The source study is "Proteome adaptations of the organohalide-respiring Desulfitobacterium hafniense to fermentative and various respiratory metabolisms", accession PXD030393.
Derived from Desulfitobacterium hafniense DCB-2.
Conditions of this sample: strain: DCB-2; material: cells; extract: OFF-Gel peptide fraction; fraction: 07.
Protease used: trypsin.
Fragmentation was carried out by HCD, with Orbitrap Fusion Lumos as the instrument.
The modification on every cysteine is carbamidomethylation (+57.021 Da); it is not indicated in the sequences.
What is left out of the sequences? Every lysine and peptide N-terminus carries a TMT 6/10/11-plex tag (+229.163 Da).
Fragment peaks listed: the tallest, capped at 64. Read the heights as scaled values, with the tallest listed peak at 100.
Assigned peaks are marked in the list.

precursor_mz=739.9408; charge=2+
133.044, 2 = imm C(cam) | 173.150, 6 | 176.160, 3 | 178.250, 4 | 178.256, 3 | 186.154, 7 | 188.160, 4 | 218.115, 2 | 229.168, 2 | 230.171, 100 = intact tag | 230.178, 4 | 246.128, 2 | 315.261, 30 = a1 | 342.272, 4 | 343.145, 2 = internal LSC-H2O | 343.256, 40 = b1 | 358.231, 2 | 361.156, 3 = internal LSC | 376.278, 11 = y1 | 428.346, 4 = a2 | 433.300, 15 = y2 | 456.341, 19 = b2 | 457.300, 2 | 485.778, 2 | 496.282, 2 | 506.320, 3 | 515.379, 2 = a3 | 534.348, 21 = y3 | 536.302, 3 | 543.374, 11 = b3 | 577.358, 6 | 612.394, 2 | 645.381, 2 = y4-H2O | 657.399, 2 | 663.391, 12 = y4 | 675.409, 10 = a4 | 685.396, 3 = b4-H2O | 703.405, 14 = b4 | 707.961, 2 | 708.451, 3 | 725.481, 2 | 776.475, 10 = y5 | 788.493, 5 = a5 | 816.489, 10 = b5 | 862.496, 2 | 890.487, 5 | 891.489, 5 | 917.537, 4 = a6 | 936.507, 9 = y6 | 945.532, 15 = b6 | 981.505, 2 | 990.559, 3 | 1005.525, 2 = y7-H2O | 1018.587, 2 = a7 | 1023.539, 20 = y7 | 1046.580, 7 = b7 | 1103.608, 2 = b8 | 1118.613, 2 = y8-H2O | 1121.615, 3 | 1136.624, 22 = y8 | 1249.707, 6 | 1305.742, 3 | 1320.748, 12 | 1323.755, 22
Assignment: ILSCLETGK - 0.99
Error: +6.1 ppm | Matched intensity: 76% | Bonds covered: 8 of 8 | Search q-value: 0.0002 | From protein: Sigma54 specific transcriptional regulator, Fis family (Dhaf_0306, B8G0V4) | Position in protein: 276-284 | Taxon: Desulfitobacterium hafniense | Observed mass: 1477.867 Da | Order taken from the database: none